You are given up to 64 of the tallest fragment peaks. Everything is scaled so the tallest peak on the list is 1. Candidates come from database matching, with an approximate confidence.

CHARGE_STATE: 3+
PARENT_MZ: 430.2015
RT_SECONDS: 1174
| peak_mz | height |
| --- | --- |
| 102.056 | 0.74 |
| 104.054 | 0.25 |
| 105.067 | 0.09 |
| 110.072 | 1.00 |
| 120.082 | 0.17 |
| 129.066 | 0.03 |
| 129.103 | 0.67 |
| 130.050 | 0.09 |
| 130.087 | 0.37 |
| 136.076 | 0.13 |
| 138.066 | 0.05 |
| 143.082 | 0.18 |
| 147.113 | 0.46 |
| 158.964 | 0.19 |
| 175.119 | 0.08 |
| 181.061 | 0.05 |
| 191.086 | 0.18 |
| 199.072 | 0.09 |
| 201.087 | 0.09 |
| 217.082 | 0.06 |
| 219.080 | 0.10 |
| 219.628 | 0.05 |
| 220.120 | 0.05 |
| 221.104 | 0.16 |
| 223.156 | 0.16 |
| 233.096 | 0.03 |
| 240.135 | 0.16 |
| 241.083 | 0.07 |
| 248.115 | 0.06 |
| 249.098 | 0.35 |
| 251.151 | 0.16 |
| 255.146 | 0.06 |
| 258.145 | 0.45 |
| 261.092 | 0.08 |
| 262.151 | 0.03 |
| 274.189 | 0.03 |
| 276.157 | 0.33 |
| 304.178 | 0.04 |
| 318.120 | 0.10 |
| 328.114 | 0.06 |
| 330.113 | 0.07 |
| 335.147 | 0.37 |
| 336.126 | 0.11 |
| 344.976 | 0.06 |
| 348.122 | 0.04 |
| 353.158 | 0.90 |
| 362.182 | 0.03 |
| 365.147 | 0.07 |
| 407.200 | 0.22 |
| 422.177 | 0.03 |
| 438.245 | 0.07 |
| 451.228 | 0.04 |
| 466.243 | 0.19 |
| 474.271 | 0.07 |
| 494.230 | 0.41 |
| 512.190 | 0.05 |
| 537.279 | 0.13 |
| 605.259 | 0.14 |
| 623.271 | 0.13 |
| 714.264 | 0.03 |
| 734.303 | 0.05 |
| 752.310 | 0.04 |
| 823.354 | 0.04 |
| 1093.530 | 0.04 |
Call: SQHIAEESMEK
ID confidence: 99%
Chemical formula: C52H85N15O21S; Share of listed intensity explained: 74%; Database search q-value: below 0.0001; Observed mass: 1287.583 Da; Order not shown by the fragments: S1-H3
Peaks accounted for: Imm-E 102.06, Imm-M 104.05, Imm-H 110.07, y1-H2O 129.10, y1-NH3 130.09, y1 147.11, int(SM-CO) 191.09, b2-NH3 199.07, int(AE) 201.09, int(ES) 217.08, int(SM) 219.08, int(HI-CO) 223.16, int(ME-CO) 233.10, int(HI) 251.15, y2-H2O 258.15, int(ME) 261.09, y2 276.16, int(ESM-H2O) 330.11, b3-H2O 335.15, int(ESM) 348.12, b3 353.16, y3 407.20, a4 438.25, b4 466.24, y4 494.23, b5 537.28, y5-H2O 605.26, y5 623.27, y6-H2O 734.30, y6 752.31, y7 823.35

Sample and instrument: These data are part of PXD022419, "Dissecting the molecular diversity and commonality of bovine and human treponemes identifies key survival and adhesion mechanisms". Digestion was done with trypsin. Acquisition was done on Q Exactive.